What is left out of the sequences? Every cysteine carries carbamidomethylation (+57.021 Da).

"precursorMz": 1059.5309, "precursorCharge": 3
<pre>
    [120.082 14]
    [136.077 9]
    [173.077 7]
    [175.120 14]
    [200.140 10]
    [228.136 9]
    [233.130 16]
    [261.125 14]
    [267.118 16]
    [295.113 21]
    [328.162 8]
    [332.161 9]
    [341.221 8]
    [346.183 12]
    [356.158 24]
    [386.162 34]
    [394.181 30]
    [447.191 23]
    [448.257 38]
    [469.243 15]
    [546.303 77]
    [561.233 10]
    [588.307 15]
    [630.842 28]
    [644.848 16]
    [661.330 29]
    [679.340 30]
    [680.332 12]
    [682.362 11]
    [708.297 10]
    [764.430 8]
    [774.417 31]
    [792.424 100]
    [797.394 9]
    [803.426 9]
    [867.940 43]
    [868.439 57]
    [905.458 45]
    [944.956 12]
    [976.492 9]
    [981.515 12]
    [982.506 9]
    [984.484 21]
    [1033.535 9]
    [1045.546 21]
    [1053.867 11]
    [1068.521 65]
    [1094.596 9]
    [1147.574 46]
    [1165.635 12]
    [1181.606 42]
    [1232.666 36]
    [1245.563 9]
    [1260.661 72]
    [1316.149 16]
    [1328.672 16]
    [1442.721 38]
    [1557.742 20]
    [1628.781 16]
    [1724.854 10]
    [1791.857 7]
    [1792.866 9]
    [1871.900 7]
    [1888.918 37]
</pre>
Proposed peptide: M(+15.99)AGRPPVLPS(-18.01)GNLPYADNFLYMLDSLGNR
Confidence: toss-up
Fragment assignments:
<pre>
    [120.082 14] imm F
    [136.077 9] imm Y
    [173.077 7] ?
    [175.120 14] y1
    [200.140 10] NL-28 internal
    [228.136 9] NL internal
    [233.130 16] PY-28 internal
    [261.125 14] PY internal
    [267.118 16] YM-28 internal
    [295.113 21] YM internal
    [328.162 8] ?
    [332.161 9] PYA internal
    [341.221 8] ?
    [346.183 12] y3
    [356.158 24] ?
    [386.162 34] ?
    [394.181 30] ?
    [447.191 23] PYAD internal
    [448.257 38] ?
    [469.243 15] ?
    [546.303 77] y5
    [561.233 10] PYADN internal
    [588.307 15] b12^2
    [630.842 28] ?
    [644.848 16] b13^2
    [661.330 29] y6
    [679.340 30] ?
    [680.332 12] ?
    [682.362 11] ?
    [708.297 10] ?
    [764.430 8] ?
    [774.417 31] y7
    [792.424 100] ?
    [797.394 9] ?
    [803.426 9] ?
    [867.940 43] b17^2
    [868.439 57] b17^2 M+1
    [905.458 45] y8
    [944.956 12] y16^2
    [976.492 9] ?
    [981.515 12] ?
    [982.506 9] ?
    [984.484 21] ?
    [1033.535 9] ?
    [1045.546 21] ?
    [1053.867 11] p-17^3
    [1068.521 65] y9
    [1094.596 9] ?
    [1147.574 46] ?
    [1165.635 12] ?
    [1181.606 42] y10
    [1232.666 36] ?
    [1245.563 9] ?
    [1260.661 72] ?
    [1316.149 16] b24^2
    [1328.672 16] y11
    [1442.721 38] y12
    [1557.742 20] y13
    [1628.781 16] y14
    [1724.854 10] ?
    [1791.857 7] y15
    [1792.866 9] y15 M+1
    [1871.900 7] ?
    [1888.918 37] y16
</pre>

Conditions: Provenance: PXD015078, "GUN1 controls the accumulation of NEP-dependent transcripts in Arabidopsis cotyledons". This one is from Arabidopsis thaliana. Soluble protein extracts from 6-day-old seedlings grown on plates with or without the plastid translation inhibitor lincomycin were analysed by DDA proteomics to find chloroplast transit peptide fragments. Wild type and gun1 mutants were compared; the runs here are wild type (Col-0) only. Soluble proteins from ground 6 DAS seedlings in HEPES buffer, short SDS-PAGE, in-gel trypsin digestion; nanoLC on a 40 cm C18 column, 60 min gradient, Q Exactive HF DDA (top 30). The sample: strain: Col-0; genotype: wild type; material: seedlings (cotyledons); treatment: lincomycin; time: 6 days after sowing; extract: soluble protein fraction. Cleavage enzyme: trypsin.